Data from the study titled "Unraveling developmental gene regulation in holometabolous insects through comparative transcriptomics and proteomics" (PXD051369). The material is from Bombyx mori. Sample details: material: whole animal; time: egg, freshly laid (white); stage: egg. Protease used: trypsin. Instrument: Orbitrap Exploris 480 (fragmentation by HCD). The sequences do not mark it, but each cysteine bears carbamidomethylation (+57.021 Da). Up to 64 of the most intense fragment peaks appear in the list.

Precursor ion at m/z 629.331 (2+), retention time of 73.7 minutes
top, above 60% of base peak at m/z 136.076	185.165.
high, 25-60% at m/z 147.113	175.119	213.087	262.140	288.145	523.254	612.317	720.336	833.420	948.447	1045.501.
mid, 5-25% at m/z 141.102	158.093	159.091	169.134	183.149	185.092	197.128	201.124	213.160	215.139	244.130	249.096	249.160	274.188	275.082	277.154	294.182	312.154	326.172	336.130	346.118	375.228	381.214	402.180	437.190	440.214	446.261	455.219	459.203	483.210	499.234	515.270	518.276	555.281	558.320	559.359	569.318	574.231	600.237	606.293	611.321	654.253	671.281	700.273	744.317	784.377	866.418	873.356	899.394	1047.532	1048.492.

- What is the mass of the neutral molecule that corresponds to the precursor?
  Taking the proton mass 1.00728 off the m/z and then multiplying by 2 gives 1256.647 Da.

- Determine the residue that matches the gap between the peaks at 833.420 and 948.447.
  The residue mass of aspartate (D) is 115.027, which matches the gap of 115.027.

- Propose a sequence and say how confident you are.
  IVPDLNCAIDK
Conf.: very strong, 99%
Other candidates: none

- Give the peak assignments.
  y(1) = 147.11 | a(2) = 185.17 | b(2) = 213.16 | y(2)-18 = 244.13 | y(2) = 262.14 | internal-VPD = 312.15 | internal-PDL = 326.17 | internal-NCA = 346.12 | y(3) = 375.23 | internal-PDLN = 440.21 | y(4) = 446.26 | internal-LNCA = 459.20 | y(9)^2 = 523.25 | y(5) = 606.29 | internal-PDLNCA = 671.28 | y(6) = 720.34 | y(7) = 833.42 | y(8) = 948.45 | y(9) = 1045.50

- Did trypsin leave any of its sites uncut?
  The peptide contains none.